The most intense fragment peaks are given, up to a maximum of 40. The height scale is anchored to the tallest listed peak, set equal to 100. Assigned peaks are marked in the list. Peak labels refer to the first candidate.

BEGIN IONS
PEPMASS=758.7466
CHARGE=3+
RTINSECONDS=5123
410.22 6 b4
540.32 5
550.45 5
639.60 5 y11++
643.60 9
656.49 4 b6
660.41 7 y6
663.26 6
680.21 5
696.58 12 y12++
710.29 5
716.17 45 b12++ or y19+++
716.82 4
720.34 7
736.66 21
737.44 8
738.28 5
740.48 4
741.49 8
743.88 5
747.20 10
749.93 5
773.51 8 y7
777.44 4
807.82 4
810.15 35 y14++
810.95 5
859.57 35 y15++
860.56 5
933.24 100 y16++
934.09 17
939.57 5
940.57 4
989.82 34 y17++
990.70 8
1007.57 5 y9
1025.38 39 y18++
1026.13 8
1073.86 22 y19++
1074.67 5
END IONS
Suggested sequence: [Carbamidomethyl]-APAIFVVQNNRYAISTPVEK (likely, 75%); or none of these (long shot, 25%)
Neutral mass: 2273.218 Da

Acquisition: Taxon: Bacillus subtilis subsp. subtilis str. 168. Cells sonicated; optional small-protein enrichment on 8.5 nm pore styrene-divinylbenzene resin; TCEP/iodoacetamide; digestion with trypsin, Lys-C or Arg-C (RapiGest in main experiment); C18 tips; nanoLC C18 20 cm; top20 CID on Orbitrap Elite or top10 HCD on Q Exactive. Conditions of this sample: strain: 168 trp+; material: cells; extract: Lys-C digest; method: LTQ Orbitrap Elite, CID. Peptides were generated by digestion with trypsin. Fragmentation by CID. Fragment m/z values are accurate only to about 0.5.